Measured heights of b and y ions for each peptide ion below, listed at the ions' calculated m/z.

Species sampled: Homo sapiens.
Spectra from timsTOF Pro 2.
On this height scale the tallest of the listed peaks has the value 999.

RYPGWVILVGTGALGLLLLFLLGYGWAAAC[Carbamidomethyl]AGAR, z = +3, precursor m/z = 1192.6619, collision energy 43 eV
303.178 = 543 "y3"
374.215 = 999 "y4"
534.245 = 353 "y5"
605.282 = 514 "y6"
605.775 = 676 "y12^2"
676.320 = 691 "y7"
747.357 = 514 "y8"
770.935 = 543 "b15^2"
884.019 = 353 "b17^2"
933.436 = 529 "y9"
990.457 = 147 "y10"
997.104 = 353 "b19^2"
1127.180 = 147 "b21^2"
1153.521 = 588 "y11"
1183.722 = 147 "b22^2"
1210.542 = 323 "y12"
1246.678 = 500 "y25^2"
1293.764 = 543 "b24^2"
1323.626 = 147 "y13"
1370.758 = 514 "b13"
1415.315 = 147 "b26^2"
1450.833 = 353 "b27^2"
1458.830 = 558 "y29^2"
1483.842 = 338 "b14"
1637.404 = 367 "b31^2"
1665.915 = 176 "b32^2"

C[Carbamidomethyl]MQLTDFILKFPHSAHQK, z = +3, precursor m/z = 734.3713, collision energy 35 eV
275.171 = 407 "y2"
292.078 = 472 "b2"
354.183 = 666 "y6^2"
402.709 = 786 "y7^2"
412.230 = 213 "y3"
420.137 = 999 "b3"
476.243 = 222 "y8^2"
483.267 = 194 "y4"
540.291 = 92 "y9^2"
570.299 = 537 "y5"
596.833 = 102 "y10^2"
634.269 = 611 "b5"
653.375 = 444 "y11^2"
699.351 = 379 "b11^2"
707.358 = 268 "y6"
726.909 = 240 "y12^2"
784.423 = 426 "y13^2"
804.411 = 204 "y7"
834.946 = 324 "y14^2"
891.489 = 426 "y15^2"
896.364 = 268 "b7"
951.480 = 92 "y8"
955.518 = 481 "y16^2"
1009.448 = 389 "b8"
1079.574 = 120 "y9"
1122.532 = 204 "b9"
1192.659 = 500 "y10"
1668.886 = 213 "y14"

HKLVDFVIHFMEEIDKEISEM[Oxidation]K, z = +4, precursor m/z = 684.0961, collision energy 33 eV
266.161 = 253 "b2"
294.148 = 120 "y2"
370.708 = 867 "b6^2"
379.245 = 132 "b3"
440.726 = 530 "y7^2"
476.784 = 253 "b8^2"
478.314 = 120 "b4"
510.223 = 650 "y4"
545.314 = 891 "b9^2"
554.781 = 541 "y9^2"
593.341 = 373 "b5"
618.848 = 132 "b10^2"
619.303 = 530 "y10^2"
623.307 = 795 "y5"
683.824 = 999 "y11^2"
684.368 = 662 "b11^2"
740.409 = 156 "b6"
749.344 = 132 "y12^2"
752.349 = 277 "y6"
813.411 = 481 "b13^2"
822.878 = 578 "y13^2"
839.477 = 301 "b7"
869.953 = 566 "b14^2"
880.444 = 313 "y7"
891.408 = 686 "y14^2"
927.466 = 120 "b15^2"
947.950 = 325 "y15^2"
952.561 = 602 "b8"
991.514 = 132 "b16^2"
995.471 = 855 "y8"
997.484 = 481 "y16^2"
1128.532 = 120 "y18^2"

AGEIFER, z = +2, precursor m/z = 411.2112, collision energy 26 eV
304.162 = 333 "y2"
451.230 = 999 "y3"
564.314 = 773 "y4"
693.357 = 143 "y5"
750.378 = 749 "y6"

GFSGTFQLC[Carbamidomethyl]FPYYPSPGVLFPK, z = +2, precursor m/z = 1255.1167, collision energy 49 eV
391.234 = 864 "y3"
504.318 = 634 "y4"
597.267 = 211 "b6"
725.325 = 730 "b7"
757.461 = 211 "y7"
838.409 = 845 "b8"
941.545 = 980 "y9"
998.440 = 999 "b9"
1104.609 = 768 "y10"
1145.508 = 211 "b10"
1267.672 = 192 "y11"
1364.725 = 442 "y12"

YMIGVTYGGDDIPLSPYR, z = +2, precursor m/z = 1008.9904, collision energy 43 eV
295.111 = 137 "b2"
408.195 = 331 "b3"
435.235 = 562 "y3"
465.217 = 212 "b4"
522.267 = 456 "y4"
564.285 = 487 "b5"
635.351 = 275 "y5"
665.333 = 162 "b6"
732.404 = 999 "y6"
828.396 = 262 "b7"
845.488 = 300 "y7"
885.417 = 131 "b8"
960.515 = 150 "y8"
1057.466 = 62 "b10"
1075.542 = 75 "y9"
1132.563 = 206 "y10"
1172.493 = 275 "b11"
1189.585 = 518 "y11"
1285.577 = 244 "b12"
1352.648 = 293 "y12"
1382.630 = 187 "b13"
1453.696 = 137 "y13"
1552.764 = 137 "y14"
1582.746 = 225 "b15"
1609.786 = 125 "y15"

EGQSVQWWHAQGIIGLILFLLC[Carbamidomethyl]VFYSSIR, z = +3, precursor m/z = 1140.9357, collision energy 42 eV
375.235 = 88 "y3"
462.267 = 719 "y4"
625.330 = 289 "y5"
702.871 = 535 "y11^2"
772.399 = 254 "y6"
810.900 = 438 "b14^2"
839.410 = 228 "b15^2"
871.467 = 237 "y7"
872.497 = 96 "y14^2"
895.952 = 105 "b16^2"
901.008 = 438 "y15^2"
952.494 = 315 "b17^2"
1009.036 = 999 "b18^2"
1031.498 = 517 "y8"
1082.571 = 237 "b19^2"
1139.113 = 421 "b20^2"
1144.582 = 333 "y9"
1195.655 = 377 "b21^2"
1257.666 = 210 "y10"
1275.670 = 456 "b22^2"
1303.719 = 692 "y22^2"
1337.602 = 88 "b11"
1398.738 = 430 "b24^2"
1404.734 = 105 "y11"
1507.708 = 193 "b13"
1517.818 = 184 "y12"

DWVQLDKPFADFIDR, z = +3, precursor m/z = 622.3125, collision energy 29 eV
275.653 = 999 "y4^2"
302.114 = 833 "b2"
401.182 = 174 "b3"
403.230 = 182 "y3"
490.745 = 507 "y8^2"
529.241 = 285 "b4"
550.298 = 452 "y4"
554.793 = 531 "y9^2"
612.306 = 341 "y10^2"
665.325 = 174 "y5"
668.848 = 309 "y11^2"
732.878 = 174 "y12^2"
736.362 = 166 "y6"
782.412 = 190 "y13^2"
883.431 = 79 "y7"
885.446 = 317 "b7"
980.484 = 95 "y8"
982.499 = 87 "b8"

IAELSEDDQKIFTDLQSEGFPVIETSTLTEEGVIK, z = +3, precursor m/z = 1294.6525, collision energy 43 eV
260.197 = 285 "y2"
416.287 = 999 "y4"
427.255 = 485 "b4"
545.329 = 143 "y5"
674.372 = 143 "y6"
775.420 = 357 "y7"
808.443 = 385 "y15^2"
923.957 = 414 "b16^2"
989.551 = 428 "y9"
1060.505 = 742 "b19^2"
1076.583 = 642 "y10"
1134.039 = 757 "b20^2"
1139.097 = 342 "y21^2"
1177.631 = 400 "y11"
1196.610 = 357 "y22^2"
1242.621 = 171 "b11"
1247.134 = 157 "y23^2"
1288.642 = 757 "b23^2"
1306.674 = 571 "y12"
1353.163 = 471 "b24^2"
1497.727 = 414 "b27^2"
1604.793 = 143 "b29^2"
1615.879 = 143 "y15"

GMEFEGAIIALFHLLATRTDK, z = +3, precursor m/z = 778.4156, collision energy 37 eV
318.112 = 545 "b3"
363.187 = 965 "y3"
465.180 = 613 "b4"
527.804 = 443 "y9^2"
594.223 = 227 "b5"
601.338 = 477 "y10^2"
620.336 = 420 "y5"
657.880 = 511 "y11^2"
691.373 = 114 "y6"
693.399 = 601 "y12^2"
722.281 = 295 "b7"
749.941 = 772 "y13^2"
804.457 = 670 "y7"
806.483 = 148 "y14^2"
835.365 = 420 "b8"
842.001 = 261 "y15^2"
870.512 = 613 "y16^2"
935.033 = 999 "y17^2"
1008.568 = 329 "y18^2"
1054.600 = 114 "y9"
1073.089 = 601 "y19^2"
1201.669 = 307 "y10"
1314.753 = 114 "y11"
1385.790 = 636 "y12"
1498.874 = 340 "y13"

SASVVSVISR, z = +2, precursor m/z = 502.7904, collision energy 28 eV
246.108 = 98 "b3"
375.235 = 264 "y3"
474.303 = 349 "y4"
561.336 = 999 "y5"
660.404 = 582 "y6"
759.472 = 238 "y7"
846.504 = 157 "y8"

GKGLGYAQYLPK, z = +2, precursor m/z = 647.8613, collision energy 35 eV
244.166 = 479 "y2"
356.229 = 999 "b4"
520.313 = 666 "y4"
576.314 = 458 "b6"
648.372 = 208 "y5"
719.409 = 229 "y6"
775.410 = 812 "b8"
882.472 = 916 "y7"
939.493 = 583 "y8"
1051.557 = 270 "b10"
1052.578 = 874 "y9"
1109.599 = 770 "y10"